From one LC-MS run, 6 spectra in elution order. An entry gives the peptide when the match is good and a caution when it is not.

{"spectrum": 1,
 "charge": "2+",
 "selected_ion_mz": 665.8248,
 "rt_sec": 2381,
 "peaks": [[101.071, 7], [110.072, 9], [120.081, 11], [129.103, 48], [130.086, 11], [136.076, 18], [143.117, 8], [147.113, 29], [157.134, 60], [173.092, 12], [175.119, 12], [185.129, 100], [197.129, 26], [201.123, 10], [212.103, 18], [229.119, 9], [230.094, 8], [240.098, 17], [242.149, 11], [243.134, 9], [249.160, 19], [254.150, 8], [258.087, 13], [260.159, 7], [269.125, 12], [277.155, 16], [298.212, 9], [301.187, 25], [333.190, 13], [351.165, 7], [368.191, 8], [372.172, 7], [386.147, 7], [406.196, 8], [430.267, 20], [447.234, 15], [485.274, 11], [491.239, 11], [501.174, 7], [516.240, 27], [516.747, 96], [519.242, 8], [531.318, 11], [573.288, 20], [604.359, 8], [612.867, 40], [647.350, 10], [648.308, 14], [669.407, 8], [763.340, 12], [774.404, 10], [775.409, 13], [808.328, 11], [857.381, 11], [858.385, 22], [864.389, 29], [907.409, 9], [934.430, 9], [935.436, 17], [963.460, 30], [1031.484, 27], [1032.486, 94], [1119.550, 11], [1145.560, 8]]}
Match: NPGVVTC[Carbamidomethyl]LDEAR [0.90]
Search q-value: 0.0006
From protein: Ubiquitin-like modifier-activating enzyme 1 (UBA1, P22314)
Labelled peaks: {"y1 +R": 175.119, "y6": 763.340, "y7 +T": 864.389, "y8 +V": 963.460, "y10 +GV": 1119.550, "b2 +NP": 212.103, "b3 +G": 269.125, "b4 +V": 368.191, "b4-NH3": 351.165}

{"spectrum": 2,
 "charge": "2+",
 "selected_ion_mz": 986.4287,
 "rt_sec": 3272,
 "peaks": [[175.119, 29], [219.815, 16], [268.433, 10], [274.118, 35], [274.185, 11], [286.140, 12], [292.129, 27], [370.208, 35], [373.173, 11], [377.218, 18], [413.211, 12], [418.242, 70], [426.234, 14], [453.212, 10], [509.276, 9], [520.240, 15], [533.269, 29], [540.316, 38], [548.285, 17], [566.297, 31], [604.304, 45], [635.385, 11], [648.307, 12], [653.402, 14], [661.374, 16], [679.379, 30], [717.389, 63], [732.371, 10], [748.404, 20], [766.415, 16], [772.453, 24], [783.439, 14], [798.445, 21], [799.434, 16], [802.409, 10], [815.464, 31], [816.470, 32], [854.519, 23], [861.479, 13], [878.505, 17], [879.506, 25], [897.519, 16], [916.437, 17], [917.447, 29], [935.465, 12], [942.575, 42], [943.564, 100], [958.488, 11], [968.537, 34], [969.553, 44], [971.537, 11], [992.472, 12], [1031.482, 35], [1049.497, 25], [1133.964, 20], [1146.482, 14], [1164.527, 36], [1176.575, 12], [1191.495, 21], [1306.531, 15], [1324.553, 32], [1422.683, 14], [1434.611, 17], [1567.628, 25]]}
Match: FSGLDQC[Carbamidomethyl]DGGW[Dioxidation]LADGSVR [0.90]
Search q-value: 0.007
From protein: Hyaluronan and proteoglycan link protein 2 (HAPLN2, Q9GZV7)
Labelled peaks: {"y1 +R": 175.119, "y2 +V": 274.185, "y4 +GS": 418.242, "y5 +D": 533.269, "y6 +A": 604.304, "y7 +L": 717.389, "y8 +W[Dioxidation]": 935.465, "y9 +G": 992.472, "y10 +G": 1049.497, "y11 +D": 1164.527, "y12 +C[Carbamidomethyl]": 1324.553, "y14 +DQ": 1567.628, "b3 +FSG": 292.129, "b5 +LD": 520.240, "b6 +Q": 648.307, "y8-H2O": 917.447, "y10-H2O": 1031.482, "y12-H2O": 1306.531, "y13-H2O": 1434.611, "b3-H2O": 274.118, "int GLD": 286.140, "int SGLD": 373.173}

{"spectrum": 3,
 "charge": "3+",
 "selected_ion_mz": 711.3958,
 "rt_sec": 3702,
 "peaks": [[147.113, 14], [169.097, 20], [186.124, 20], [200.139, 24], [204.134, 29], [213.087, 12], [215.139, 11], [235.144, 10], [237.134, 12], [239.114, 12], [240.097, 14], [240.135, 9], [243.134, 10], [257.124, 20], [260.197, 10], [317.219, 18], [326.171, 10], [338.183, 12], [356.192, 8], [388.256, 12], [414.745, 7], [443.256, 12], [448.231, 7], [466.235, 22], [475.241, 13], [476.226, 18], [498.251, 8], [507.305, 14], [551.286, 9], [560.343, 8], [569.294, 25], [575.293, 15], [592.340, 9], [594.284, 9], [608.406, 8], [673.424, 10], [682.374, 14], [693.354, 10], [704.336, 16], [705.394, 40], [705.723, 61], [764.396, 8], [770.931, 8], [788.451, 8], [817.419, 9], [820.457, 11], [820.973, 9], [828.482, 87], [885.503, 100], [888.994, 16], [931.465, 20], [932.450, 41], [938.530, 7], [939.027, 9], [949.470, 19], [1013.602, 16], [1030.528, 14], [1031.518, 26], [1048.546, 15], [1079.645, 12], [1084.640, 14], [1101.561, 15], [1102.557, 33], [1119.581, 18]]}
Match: no reliable match

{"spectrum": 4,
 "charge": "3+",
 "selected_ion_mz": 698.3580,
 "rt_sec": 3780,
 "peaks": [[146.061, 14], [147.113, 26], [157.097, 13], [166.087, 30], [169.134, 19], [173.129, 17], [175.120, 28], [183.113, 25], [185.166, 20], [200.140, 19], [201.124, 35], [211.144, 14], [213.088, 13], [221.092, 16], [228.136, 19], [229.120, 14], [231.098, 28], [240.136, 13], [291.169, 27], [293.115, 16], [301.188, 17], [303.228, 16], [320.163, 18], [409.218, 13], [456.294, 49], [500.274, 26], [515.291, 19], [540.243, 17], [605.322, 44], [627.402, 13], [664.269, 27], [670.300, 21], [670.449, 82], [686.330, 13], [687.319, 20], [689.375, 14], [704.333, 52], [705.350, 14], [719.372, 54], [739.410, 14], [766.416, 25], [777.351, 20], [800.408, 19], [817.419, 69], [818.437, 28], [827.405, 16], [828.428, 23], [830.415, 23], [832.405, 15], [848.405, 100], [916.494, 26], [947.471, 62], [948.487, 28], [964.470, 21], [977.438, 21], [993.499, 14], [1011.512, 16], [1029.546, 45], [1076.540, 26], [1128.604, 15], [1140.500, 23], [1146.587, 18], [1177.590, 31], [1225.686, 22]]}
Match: [Carbamidomethyl]-QKGADFLVTEVENGGSLGSK [0.20]; alternatively QKGAD[Carbamidomethyl]FLVTEVENGGSLGSK [0.15]; alternatively QK[Carbamidomethyl]GADFLVTEVENGGSLGSK [0.15]; alternatively another sequence or form [0.50]
Same sequence; the site is what is uncertain.
Labelled peaks, taking the likeliest candidate: {"y1 +K": 147.113, "y3 +GS": 291.169, "y7": 605.322, "y8 +N": 719.372, "y9 +E": 848.405, "y10 +V": 947.471, "y11 +E": 1076.540, "y12 +T": 1177.590, "b6": 704.333, "b7 +L": 817.419, "b7++": 409.218, "b8 +V": 916.494, "b10 +TE": 1146.587, "y9-H2O": 830.415, "b5-NH3": 540.243, "b6-H2O": 686.330, "b6-NH3": 687.319, "b7-NH3": 800.408, "b9-H2O++": 500.274, "int VT-CO": 173.129, "int VT-H2O": 183.113, "int VT": 201.124, "int TE-H2O": 213.088, "int EV": 229.120, "int TE": 231.098}

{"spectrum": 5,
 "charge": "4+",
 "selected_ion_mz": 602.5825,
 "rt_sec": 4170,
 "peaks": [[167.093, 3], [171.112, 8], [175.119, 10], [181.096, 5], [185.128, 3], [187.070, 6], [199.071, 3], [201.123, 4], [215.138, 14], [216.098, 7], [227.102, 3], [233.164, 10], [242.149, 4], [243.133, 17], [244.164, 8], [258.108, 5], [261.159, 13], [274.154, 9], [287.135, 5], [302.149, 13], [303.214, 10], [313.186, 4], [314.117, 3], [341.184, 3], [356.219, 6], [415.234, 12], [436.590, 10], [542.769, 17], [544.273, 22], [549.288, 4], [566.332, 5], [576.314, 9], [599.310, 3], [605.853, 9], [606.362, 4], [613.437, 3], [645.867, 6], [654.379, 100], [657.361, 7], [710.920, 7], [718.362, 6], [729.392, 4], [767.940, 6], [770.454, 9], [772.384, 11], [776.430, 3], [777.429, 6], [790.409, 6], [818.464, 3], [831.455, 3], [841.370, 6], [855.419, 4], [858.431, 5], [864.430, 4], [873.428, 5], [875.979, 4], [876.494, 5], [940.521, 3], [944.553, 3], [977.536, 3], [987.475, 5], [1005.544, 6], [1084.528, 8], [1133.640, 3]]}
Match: [Carbamidomethyl]-PFLELDTNLPANRVPAGLEKR [0.75]; alternatively another sequence or form [0.25]
Labelled peaks: {"y1 +R": 175.119, "y2 +K": 303.214, "y7": 770.454, "y11++": 605.853, "y12++ +P": 654.379, "y12+++": 436.590, "y13++ +L": 710.920, "y14++ +N": 767.940, "y15++ +T": 818.464, "y16++ +D": 875.979, "b2 +[Carbamidomethyl]-PF": 302.149, "b3 +L": 415.234, "b4 +E": 544.273, "b5 +L": 657.361, "b6 +D": 772.384, "b7 +T": 873.428, "b8 +N": 987.475, "y12-NH3++": 645.867, "b7-H2O": 855.419, "a2": 274.154, "int GL": 171.112, "int LE-CO": 215.138, "int TN": 216.098, "int FL-CO": 233.164, "int AGL": 242.149, "int LE": 243.133, "int FL": 261.159, "int LEL": 356.219}

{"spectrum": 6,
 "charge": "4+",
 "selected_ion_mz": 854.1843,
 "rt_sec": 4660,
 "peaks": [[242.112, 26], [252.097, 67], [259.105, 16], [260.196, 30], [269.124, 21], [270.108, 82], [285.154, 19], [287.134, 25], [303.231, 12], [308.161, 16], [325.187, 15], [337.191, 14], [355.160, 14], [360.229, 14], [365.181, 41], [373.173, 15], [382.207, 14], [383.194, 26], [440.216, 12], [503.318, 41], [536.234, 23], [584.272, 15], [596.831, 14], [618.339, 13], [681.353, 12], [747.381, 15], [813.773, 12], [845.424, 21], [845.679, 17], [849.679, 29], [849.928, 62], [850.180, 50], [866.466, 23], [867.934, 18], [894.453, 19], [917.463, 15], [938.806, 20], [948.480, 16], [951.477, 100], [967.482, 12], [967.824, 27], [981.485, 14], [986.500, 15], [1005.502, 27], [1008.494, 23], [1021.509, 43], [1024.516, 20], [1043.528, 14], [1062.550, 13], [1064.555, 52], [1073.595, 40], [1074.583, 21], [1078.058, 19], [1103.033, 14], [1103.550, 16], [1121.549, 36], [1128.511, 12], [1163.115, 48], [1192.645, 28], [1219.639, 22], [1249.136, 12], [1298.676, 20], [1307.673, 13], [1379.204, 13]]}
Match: unassigned

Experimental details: The sample was obtained from Homo sapiens. Conditions of this sample: material: medulla oblongata; clinical group: normal. Peptides were generated by digestion with trypsin. Precursors were fragmented using HCD; instrument: Q Exactive HF.